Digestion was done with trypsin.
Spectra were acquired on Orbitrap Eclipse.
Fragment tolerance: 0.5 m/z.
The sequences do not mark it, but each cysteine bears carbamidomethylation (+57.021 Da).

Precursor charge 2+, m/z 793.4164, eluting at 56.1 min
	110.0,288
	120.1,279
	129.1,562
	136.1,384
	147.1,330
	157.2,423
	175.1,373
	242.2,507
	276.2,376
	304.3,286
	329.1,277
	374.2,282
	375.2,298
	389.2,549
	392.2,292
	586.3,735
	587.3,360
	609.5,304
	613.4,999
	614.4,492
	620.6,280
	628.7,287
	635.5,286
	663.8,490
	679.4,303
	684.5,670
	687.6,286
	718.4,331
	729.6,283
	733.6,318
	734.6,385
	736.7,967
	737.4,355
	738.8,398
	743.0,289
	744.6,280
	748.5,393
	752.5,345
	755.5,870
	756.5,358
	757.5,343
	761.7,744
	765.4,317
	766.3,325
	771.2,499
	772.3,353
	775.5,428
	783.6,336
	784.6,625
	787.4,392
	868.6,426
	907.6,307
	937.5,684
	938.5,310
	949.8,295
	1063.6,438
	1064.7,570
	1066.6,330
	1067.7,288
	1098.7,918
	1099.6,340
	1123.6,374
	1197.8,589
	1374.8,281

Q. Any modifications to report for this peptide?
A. Yes. The peptide carries the following: oxidation on M4.

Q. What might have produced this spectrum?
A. IAGM[+15.9949]VDDIAAPANAIK, confident, 99%

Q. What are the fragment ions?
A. y(1) 147.1 | y(6) 613.4 | y(7) 684.5 | y(8) 755.5 | y(9) 868.6 | y(11) 1098.7 | y(12) 1197.8 | b(3) 242.2 | b(4) 389.2 | b(7) 718.4 | y(1)-H2O 129.1 | a(2) 157.2 | precursor-H2O²⁺ 784.6 | y(6) isotope 614.4 | y(8) isotope 756.5 | y(11) isotope 1099.6

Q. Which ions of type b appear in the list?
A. b3, b4 and b7.

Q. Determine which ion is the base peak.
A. The ion observed at m/z 613.4 is y(6). It represents the last 6 residues (PANAIK), charge 1+.